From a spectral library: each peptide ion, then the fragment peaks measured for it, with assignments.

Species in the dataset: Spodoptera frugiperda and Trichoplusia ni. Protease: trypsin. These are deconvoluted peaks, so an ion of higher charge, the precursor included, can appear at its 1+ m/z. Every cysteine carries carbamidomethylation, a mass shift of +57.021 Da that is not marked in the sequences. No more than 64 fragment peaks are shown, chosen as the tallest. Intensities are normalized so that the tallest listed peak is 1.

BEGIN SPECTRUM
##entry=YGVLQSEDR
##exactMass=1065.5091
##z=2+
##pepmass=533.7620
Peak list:
m/z 121.005, Int. 0.01
m/z 121.659, Int. 0.02
m/z 123.810, Int. 0.02
m/z 126.132, Int. 0.02
m/z 129.103, Int. 0.05
m/z 130.087, Int. 0.03
m/z 134.154, Int. 0.02
m/z 136.076, Int. 0.23 [immonium Y]
m/z 146.160, Int. 0.02
m/z 147.113, Int. 0.05
m/z 155.954, Int. 0.02
m/z 173.057, Int. 0.02
m/z 175.119, Int. 0.17 [y1]
m/z 178.236, Int. 0.06
m/z 183.149, Int. 0.10
m/z 185.165, Int. 0.04
m/z 211.143, Int. 0.03
m/z 221.092, Int. 0.27 [b2]
m/z 222.402, Int. 0.03
m/z 224.104, Int. 0.04
m/z 239.095, Int. 0.05
m/z 258.145, Int. 0.05
m/z 271.177, Int. 0.03
m/z 276.155, Int. 0.05
m/z 290.148, Int. 0.03 [y2]
m/z 299.062, Int. 0.03
m/z 320.160, Int. 0.13 [b3]
m/z 374.186, Int. 0.05 [y6^2]
m/z 390.962, Int. 0.02
m/z 416.718, Int. 0.05
m/z 439.713, Int. 0.03
m/z 448.716, Int. 0.17
m/z 485.220, Int. 0.03
m/z 506.221, Int. 0.27 [y4]
m/z 516.270, Int. 0.04
m/z 524.783, Int. 0.03
m/z 525.257, Int. 0.03
m/z 592.291, Int. 0.04
m/z 599.263, Int. 0.04
m/z 616.273, Int. 0.04 [y5-H2O]
m/z 617.257, Int. 0.05 [y5-NH3]
m/z 622.296, Int. 0.14
m/z 634.281, Int. 0.37 [y5]
m/z 686.293, Int. 0.37
m/z 686.412, Int. 0.03
m/z 687.097, Int. 0.03
m/z 691.356, Int. 0.09
m/z 735.384, Int. 0.04
m/z 747.364, Int. 0.77 [y6]
m/z 790.421, Int. 0.05
m/z 799.377, Int. 0.15
m/z 846.432, Int. 0.10 [y7]
m/z 903.451, Int. 0.29 [y8]
m/z 919.468, Int. 0.03
m/z 920.461, Int. 0.03
m/z 1065.566, Int. 1.00
END SPECTRUM
Chance of being right: 99%

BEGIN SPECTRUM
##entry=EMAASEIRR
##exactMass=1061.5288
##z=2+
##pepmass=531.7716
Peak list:
m/z 167.081, Int. 0.01
m/z 175.119, Int. 0.04 [y1]
m/z 185.092, Int. 0.02
m/z 233.096, Int. 0.04 [a2]
m/z 261.090, Int. 0.02 [b2]
m/z 314.116, Int. 0.02 [b3-H2O]
m/z 332.129, Int. 0.01 [b3]
m/z 444.304, Int. 0.01 [y3]
m/z 523.763, Int. 0.01
m/z 643.351, Int. 0.04 [y5-NH3]
m/z 660.377, Int. 0.01 [y5]
m/z 714.387, Int. 0.03 [y6-NH3]
m/z 731.419, Int. 0.01 [y6]
m/z 785.429, Int. 0.04 [y7-NH3]
m/z 802.456, Int. 0.04 [y7]
m/z 888.427, Int. 0.03 [b8]
m/z 906.434, Int. 0.02
m/z 933.494, Int. 0.07 [y8]
m/z 1026.506, Int. 0.01
m/z 1044.526, Int. 0.17
m/z 1062.537, Int. 1.00 [p]
END SPECTRUM
Chance of being right: 99%